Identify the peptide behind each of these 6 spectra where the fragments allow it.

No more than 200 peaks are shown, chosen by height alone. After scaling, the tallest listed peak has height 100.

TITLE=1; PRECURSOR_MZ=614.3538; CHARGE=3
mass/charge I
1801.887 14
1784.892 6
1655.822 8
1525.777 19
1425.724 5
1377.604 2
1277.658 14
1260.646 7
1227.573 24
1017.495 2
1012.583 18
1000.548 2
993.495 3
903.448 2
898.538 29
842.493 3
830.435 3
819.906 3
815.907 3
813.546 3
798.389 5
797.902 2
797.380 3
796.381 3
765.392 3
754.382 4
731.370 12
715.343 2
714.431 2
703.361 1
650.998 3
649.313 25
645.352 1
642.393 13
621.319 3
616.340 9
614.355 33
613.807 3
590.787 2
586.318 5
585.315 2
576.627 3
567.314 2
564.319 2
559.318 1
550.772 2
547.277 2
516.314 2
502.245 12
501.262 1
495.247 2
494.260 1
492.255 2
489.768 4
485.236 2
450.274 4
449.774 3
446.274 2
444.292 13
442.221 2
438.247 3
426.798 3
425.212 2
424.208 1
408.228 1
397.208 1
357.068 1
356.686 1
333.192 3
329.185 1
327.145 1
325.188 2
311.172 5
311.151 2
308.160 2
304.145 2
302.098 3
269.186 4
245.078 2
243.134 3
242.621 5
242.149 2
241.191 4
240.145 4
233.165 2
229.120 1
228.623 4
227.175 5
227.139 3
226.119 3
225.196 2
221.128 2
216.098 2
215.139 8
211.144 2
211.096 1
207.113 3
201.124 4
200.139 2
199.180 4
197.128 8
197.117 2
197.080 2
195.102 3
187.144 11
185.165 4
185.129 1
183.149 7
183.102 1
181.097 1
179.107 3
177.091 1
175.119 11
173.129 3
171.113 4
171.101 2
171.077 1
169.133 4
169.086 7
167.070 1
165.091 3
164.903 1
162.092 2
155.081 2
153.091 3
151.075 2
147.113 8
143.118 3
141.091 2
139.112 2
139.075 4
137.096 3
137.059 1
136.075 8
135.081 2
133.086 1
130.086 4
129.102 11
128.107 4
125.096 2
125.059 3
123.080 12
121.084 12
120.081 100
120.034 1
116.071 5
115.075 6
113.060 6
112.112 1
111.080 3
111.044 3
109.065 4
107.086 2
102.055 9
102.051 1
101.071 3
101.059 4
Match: no peptide assigned

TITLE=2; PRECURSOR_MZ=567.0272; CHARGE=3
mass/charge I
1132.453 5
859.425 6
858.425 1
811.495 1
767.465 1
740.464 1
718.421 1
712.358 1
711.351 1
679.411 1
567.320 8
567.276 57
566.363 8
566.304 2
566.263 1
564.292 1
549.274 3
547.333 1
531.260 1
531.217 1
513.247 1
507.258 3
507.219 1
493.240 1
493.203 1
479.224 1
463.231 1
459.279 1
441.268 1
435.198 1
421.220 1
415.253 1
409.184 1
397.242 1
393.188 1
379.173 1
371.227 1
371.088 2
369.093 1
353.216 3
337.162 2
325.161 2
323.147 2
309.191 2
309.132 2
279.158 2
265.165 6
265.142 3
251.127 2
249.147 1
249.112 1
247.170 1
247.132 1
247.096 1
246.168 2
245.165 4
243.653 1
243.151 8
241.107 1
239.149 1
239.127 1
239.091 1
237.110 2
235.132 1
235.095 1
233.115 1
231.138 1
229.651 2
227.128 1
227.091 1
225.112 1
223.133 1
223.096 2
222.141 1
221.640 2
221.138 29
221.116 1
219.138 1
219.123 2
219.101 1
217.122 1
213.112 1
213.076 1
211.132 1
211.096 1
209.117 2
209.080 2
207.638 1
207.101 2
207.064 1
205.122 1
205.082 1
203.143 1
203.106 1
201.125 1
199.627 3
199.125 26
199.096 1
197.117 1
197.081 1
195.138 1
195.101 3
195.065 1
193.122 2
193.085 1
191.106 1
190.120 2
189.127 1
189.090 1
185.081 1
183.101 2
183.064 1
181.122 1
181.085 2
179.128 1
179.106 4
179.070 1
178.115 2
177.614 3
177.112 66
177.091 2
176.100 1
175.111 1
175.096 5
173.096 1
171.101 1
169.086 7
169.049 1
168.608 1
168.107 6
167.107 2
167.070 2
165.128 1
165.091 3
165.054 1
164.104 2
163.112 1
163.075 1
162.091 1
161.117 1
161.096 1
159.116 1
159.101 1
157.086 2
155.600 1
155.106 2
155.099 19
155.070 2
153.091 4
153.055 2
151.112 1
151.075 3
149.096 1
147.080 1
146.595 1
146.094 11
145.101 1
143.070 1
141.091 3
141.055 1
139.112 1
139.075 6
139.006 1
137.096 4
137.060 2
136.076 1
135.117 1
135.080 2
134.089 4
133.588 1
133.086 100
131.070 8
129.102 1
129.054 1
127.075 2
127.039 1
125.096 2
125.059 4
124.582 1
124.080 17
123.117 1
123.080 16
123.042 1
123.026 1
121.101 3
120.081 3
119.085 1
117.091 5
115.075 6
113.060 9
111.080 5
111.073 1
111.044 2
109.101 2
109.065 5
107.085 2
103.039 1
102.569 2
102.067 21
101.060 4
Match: LVVEPLLSFVTKLLK, probability 0.60
Peak labels: immonium F 120.081, y1-H2O 129.102, b4 441.268

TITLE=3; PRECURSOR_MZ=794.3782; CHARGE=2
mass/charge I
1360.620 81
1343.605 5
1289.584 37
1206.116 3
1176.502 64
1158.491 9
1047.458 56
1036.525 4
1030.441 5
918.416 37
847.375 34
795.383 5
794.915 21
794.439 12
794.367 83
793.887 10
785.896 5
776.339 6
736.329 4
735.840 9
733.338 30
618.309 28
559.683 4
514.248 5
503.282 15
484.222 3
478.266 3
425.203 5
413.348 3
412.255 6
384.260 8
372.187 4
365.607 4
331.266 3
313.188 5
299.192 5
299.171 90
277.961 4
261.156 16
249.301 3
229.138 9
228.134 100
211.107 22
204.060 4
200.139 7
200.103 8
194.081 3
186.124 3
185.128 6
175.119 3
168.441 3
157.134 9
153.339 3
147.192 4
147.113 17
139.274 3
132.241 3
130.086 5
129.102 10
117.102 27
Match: not identified

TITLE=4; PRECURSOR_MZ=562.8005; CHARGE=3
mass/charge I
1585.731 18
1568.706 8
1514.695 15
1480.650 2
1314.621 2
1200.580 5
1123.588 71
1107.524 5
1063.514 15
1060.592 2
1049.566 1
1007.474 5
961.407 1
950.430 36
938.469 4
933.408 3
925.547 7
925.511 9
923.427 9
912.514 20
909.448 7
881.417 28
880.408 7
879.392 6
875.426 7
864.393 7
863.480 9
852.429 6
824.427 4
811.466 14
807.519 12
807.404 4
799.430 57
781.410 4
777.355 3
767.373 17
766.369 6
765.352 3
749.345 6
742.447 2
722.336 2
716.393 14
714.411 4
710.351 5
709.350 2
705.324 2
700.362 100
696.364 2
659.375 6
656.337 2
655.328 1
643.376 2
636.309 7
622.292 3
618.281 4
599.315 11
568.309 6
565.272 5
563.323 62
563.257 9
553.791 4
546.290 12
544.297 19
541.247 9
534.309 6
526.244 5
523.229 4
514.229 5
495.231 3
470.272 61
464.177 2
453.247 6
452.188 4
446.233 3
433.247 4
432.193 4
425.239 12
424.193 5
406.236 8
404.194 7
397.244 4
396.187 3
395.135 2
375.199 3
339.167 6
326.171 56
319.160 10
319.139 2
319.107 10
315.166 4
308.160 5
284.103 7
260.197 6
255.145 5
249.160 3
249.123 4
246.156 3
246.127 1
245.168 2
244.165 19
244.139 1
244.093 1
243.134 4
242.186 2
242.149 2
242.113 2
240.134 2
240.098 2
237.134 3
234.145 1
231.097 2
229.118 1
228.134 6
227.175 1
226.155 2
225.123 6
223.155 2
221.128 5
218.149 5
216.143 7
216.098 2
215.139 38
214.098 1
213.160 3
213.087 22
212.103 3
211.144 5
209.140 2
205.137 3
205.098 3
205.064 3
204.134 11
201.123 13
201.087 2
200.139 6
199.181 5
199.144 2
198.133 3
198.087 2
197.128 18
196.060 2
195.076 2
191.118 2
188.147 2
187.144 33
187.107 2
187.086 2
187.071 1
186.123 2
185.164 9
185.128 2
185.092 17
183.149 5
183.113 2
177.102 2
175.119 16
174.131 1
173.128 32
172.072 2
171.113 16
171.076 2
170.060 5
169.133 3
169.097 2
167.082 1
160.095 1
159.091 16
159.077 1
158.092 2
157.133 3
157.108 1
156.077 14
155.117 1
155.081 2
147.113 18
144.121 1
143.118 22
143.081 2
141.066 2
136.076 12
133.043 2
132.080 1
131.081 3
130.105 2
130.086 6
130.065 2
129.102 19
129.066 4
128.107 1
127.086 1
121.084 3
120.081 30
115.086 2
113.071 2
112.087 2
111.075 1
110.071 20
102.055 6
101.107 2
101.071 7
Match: no peptide assigned

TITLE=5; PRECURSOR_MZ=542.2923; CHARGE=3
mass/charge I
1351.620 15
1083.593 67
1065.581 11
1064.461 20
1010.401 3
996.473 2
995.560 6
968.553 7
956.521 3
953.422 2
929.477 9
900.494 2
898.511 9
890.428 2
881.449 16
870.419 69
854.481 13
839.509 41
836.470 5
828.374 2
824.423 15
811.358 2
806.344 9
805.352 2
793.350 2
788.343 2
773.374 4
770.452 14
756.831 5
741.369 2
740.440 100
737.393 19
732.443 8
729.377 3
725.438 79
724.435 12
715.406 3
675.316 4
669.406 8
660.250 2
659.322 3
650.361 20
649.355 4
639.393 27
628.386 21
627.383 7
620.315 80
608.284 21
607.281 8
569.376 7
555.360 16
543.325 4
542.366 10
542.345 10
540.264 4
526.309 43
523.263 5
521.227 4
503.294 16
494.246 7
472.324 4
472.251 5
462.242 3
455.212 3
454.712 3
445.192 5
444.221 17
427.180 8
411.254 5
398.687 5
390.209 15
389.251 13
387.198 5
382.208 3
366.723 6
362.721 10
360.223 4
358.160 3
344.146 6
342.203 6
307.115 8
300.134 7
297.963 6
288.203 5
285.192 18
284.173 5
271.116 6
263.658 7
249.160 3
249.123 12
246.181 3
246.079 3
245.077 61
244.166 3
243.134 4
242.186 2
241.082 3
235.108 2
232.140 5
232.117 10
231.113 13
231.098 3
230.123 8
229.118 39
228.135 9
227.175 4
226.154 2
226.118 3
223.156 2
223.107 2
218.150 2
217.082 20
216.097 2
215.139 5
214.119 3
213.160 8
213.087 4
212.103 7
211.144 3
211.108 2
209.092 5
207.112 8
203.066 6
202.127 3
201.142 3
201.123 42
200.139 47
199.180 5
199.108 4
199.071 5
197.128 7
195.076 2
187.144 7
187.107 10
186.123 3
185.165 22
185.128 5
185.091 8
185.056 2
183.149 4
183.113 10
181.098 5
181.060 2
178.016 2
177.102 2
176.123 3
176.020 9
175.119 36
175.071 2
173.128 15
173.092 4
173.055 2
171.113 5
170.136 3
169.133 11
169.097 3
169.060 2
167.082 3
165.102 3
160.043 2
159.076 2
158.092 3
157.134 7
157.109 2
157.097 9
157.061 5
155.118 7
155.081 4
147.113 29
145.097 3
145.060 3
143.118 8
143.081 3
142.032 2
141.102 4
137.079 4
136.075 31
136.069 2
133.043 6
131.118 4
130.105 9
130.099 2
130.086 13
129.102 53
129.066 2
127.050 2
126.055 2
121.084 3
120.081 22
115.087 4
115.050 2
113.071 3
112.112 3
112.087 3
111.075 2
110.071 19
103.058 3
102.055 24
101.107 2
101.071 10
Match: no peptide assigned

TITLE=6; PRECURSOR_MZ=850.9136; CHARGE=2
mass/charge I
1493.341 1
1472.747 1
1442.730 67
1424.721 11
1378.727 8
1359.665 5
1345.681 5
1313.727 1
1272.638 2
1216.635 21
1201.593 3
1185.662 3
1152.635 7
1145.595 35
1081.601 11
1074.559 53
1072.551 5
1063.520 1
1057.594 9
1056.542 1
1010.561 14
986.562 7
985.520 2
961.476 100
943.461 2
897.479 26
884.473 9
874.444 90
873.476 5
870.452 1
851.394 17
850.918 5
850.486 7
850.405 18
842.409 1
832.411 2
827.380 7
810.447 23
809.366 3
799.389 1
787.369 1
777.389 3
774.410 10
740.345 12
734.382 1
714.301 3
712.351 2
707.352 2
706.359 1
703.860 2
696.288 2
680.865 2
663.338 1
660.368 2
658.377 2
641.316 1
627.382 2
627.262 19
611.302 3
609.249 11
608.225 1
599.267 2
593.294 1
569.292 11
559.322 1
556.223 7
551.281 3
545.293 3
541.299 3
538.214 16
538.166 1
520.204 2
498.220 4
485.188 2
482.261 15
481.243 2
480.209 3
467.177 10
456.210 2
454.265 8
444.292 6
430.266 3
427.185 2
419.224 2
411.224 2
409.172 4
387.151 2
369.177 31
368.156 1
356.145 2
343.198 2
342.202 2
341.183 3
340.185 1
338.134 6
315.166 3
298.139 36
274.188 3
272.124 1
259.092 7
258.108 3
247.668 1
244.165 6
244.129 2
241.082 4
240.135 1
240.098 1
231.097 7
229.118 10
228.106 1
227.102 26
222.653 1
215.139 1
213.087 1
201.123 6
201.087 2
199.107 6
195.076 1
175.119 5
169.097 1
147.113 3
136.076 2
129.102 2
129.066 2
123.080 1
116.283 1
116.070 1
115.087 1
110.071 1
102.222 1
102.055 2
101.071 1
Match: unknown

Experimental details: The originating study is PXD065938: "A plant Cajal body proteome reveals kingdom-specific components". Biological source: Nicotiana benthamiana. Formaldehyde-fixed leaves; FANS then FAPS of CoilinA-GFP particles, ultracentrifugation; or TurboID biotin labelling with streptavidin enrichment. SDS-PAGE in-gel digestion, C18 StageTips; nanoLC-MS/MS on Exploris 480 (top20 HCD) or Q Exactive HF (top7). The proteins underwent trypsin digestion. Where isotope peaks gave a fragment's charge, it was converted to its singly charged m/z.